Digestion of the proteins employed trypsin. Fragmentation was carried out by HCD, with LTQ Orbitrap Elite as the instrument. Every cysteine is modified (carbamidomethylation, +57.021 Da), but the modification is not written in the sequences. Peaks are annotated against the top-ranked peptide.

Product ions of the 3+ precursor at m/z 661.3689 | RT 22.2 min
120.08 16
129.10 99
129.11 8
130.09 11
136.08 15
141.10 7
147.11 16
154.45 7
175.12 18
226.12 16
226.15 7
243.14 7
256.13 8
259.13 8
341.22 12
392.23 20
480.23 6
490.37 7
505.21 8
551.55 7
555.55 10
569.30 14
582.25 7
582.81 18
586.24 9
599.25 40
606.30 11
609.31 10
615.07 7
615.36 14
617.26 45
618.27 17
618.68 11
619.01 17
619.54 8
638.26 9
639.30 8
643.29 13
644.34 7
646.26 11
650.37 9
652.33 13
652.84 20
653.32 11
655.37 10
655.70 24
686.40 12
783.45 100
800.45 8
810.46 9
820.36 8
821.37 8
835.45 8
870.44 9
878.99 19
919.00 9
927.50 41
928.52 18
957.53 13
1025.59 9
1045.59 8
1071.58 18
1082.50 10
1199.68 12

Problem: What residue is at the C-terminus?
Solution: R = arginine.

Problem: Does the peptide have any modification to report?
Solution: No, nothing to report.

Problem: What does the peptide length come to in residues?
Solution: It contains 18 residues.

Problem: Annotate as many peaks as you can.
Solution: 783.45 is y7, 927.50 is y17^2+, 655.70 is parent-NH3^3+, 392.23 is y7^2+, 878.99 is y16^2+, 175.12 is y1, 1071.58 is b10, 619.01 is y17^3+ isotope, 120.08 is imm F, 615.36 is y5, 957.53 is b9, 686.40 is y6, 1199.68 is b11, 618.68 is y17^3+, 655.37 is parent-H2O^3+, 810.46 is b8, 1025.59 is y9, 919.00 is y17-NH3^2+, 129.11 is imm R, 835.45 is y15^2+, 256.13 is internal PSA, 226.15 is b2

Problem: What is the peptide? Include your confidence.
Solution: KPSALQQGFNKPAQVVNR 0.99